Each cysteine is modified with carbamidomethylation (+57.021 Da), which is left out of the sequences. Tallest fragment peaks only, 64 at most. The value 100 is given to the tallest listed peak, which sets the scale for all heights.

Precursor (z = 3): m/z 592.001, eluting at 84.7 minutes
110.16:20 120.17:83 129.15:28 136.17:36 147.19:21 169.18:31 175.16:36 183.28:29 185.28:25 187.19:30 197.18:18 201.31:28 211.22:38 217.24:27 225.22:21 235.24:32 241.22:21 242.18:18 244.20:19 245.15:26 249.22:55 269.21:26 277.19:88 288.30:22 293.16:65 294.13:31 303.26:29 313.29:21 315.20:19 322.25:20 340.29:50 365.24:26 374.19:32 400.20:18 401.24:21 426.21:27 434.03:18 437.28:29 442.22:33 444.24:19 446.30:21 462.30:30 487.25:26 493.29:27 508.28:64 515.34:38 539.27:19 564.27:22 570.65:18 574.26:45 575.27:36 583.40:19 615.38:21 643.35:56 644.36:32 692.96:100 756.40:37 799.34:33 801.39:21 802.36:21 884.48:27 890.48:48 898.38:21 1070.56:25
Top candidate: (+26)-LAEPAPVGEQLQNILR (90%)
Mods: an acetaldehyde adduct on the N-terminus | Monoisotopic mass: 1772.9785 Da | Bonds covered: 12 of 15 | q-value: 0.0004 | Measured neutral mass: 1772.981 Da | Order not shown by the fragments: L1-A2, P6-V7, G8-E9
Annotation:
y1: 175.16
y2: 288.30
y3: 401.24
y3++: 201.31
y4: 515.34
y5: 643.35
y6: 756.40
y7: 884.48
y9: 1070.56
b2: 211.22
b3: 340.29
b4: 437.28
b5: 508.28
b9: 890.48
y5++ or b3-H2O: 322.25

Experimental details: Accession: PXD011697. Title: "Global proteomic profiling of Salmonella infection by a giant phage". The biological source of the sample is Salmonella phage SPN3US. Conditions of this sample: material: cells; medium: M9CA medium with glucose. The sample was digested using trypsin. Instrument = Orbitrap Fusion Lumos. Low-resolution MS/MS; allow 0.5 m/z on fragment masses.